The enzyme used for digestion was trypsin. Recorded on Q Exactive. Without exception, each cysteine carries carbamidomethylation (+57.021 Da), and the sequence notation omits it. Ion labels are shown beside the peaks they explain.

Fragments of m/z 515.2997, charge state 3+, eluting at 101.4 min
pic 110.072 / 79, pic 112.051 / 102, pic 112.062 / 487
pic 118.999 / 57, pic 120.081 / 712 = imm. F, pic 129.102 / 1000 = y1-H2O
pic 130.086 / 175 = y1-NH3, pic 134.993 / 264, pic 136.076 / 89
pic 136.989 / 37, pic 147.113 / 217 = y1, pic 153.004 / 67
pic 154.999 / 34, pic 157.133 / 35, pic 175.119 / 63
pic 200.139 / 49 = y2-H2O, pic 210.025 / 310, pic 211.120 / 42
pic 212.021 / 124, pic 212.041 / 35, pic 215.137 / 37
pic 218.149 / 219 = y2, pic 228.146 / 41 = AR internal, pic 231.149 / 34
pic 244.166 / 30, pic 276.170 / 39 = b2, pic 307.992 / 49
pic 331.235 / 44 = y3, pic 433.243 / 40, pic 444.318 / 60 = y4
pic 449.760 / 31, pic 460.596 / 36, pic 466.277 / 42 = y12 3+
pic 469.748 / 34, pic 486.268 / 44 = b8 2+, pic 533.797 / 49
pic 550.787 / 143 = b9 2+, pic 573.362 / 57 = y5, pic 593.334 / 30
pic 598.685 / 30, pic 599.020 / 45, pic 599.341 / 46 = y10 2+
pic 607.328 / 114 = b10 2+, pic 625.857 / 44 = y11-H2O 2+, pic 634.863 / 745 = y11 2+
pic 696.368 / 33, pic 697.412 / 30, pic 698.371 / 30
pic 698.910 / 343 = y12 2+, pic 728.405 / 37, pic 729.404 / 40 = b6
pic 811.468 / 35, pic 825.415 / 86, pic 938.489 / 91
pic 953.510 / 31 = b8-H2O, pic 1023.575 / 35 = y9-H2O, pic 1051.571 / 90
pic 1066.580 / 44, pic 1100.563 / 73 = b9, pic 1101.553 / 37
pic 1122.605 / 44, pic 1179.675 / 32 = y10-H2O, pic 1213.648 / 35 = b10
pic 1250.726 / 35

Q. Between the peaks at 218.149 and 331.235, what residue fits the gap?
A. The gap equals 113.086 and corresponds to leucine or isoleucine (L/I), which has a residue mass of 113.084.

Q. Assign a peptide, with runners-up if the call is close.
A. FKARPELEELLAK (0.99)